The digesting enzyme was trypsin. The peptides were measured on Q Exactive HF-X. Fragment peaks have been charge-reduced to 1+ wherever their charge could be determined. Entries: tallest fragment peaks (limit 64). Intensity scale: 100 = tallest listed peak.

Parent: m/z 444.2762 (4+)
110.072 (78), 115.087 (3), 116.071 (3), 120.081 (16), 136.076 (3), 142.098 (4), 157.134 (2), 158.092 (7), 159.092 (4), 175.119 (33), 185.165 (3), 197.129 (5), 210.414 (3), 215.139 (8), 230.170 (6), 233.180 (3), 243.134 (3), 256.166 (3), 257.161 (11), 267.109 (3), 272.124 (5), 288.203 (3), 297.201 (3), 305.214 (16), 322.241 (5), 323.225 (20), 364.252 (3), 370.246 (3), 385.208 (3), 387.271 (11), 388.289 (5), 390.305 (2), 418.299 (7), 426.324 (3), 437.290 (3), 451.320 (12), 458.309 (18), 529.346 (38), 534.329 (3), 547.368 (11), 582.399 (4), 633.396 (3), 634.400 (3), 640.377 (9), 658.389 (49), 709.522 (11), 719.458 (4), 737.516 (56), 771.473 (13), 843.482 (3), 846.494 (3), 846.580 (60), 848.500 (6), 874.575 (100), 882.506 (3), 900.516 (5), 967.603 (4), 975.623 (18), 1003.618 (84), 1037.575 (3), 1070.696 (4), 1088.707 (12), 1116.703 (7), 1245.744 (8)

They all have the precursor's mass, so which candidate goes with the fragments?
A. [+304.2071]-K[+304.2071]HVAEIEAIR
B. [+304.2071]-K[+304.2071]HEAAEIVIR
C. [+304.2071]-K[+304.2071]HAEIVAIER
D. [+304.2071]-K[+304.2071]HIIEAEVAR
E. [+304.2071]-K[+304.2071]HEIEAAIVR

E, that is, [+304.2071]-K[+304.2071]HEIEAAIVR. b and y ions with a match: 6 for A, 9 for B, 5 for C, 5 for D and 13 for E.

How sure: 0.99
Ions assigned: {"110.072": "imm. H", "158.092": "y1-17", "175.119": "y1", "215.139": "internal EI-28", "243.134": "internal EI", "256.166": "internal AAI", "257.161": "y2-17", "267.109": "internal HE", "272.124": "internal EAA", "305.214": "whole tag", "370.246": "y3-17", "385.208": "internal IEAA", "387.271": "y3", "458.309": "y4", "529.346": "y5", "640.377": "y6-18", "658.389": "y6", "709.522": "a1", "737.516": "b1", "771.473": "y7", "846.580": "a2", "874.575": "b2", "882.506": "y8-18", "900.516": "y8", "975.623": "a3", "1003.618": "b3", "1037.575": "y9", "1088.707": "a4", "1116.703": "b4", "1245.744": "b5"}